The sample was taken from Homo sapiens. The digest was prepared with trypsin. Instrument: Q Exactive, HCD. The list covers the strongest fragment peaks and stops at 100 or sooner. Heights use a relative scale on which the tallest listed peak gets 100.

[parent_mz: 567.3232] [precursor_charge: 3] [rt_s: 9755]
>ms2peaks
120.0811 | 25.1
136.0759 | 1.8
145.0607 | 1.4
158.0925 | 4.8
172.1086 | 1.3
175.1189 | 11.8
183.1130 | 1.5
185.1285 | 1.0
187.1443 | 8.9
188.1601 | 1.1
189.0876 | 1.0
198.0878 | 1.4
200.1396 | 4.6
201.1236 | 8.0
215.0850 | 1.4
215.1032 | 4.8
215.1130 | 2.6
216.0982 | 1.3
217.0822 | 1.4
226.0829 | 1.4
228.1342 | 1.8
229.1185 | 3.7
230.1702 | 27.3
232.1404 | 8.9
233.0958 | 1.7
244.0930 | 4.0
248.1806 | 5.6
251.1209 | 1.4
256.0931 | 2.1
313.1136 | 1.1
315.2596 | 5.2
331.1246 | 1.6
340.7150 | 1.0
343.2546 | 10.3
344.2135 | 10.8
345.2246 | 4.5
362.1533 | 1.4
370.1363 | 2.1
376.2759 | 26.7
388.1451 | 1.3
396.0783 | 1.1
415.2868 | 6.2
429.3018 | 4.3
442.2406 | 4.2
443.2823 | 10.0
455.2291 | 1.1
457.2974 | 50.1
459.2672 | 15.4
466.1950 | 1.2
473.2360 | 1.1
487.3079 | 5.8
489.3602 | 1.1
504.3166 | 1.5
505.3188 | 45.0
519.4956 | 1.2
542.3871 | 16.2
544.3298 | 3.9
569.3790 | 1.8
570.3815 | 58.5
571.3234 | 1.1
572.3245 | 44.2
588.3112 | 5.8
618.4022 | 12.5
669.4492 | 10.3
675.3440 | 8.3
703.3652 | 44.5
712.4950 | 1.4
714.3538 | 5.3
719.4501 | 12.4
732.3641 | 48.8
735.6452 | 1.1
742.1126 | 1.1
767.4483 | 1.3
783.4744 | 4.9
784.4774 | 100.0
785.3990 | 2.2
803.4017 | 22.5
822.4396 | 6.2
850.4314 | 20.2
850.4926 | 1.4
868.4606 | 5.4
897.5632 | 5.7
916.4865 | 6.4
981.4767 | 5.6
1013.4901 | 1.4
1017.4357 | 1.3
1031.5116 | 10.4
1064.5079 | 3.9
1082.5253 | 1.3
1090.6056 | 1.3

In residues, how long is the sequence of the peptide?
Number of residues: 14.

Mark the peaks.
{"175.1189": "y1 +R", "232.1404": "y2 +G", "345.2246": "y3 +I", "459.2672": "y4 +N", "588.3112": "y5 +E", "675.3440": "y6 +S", "732.3641": "y7 +G", "803.4017": "y8 +A", "916.4865": "y9 +L", "1031.5116": "y10 +D", "343.2546": "b1 +[+229.1629]-L", "457.2974": "b2 +N", "570.3815": "b3 +L", "669.4492": "b4 +V", "784.4774": "b5 +D", "897.5632": "b6 +L", "158.0925": "y1-NH3", "215.1130": "y2-NH3", "442.2406": "y4-NH3", "714.3538": "y7-H2O", "767.4483": "b5-NH3", "315.2596": "a1", "429.3018": "a2", "542.3871": "a3", "145.0607": "internal-GS", "185.1285": "internal-LA", "189.0876": "internal-SE-CO", "198.0878": "internal-AGS-H2O", "200.1396": "internal-NL-CO", "201.1236": "internal-DL-CO", "215.1032": "internal-VD", "216.0982": "internal-AGS", "217.0822": "internal-SE", "226.0829": "internal-EN-H2O", "228.1342": "internal-NL", "229.1185": "internal-DL", "244.0930": "internal-EN", "313.1136": "internal-SEN-H2O", "331.1246": "internal-SEN", "388.1451": "internal-GSEN", "230.1702": "tag ion"}

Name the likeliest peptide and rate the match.
[+229.1629]-LNLVDLAGSENIGR (0.99)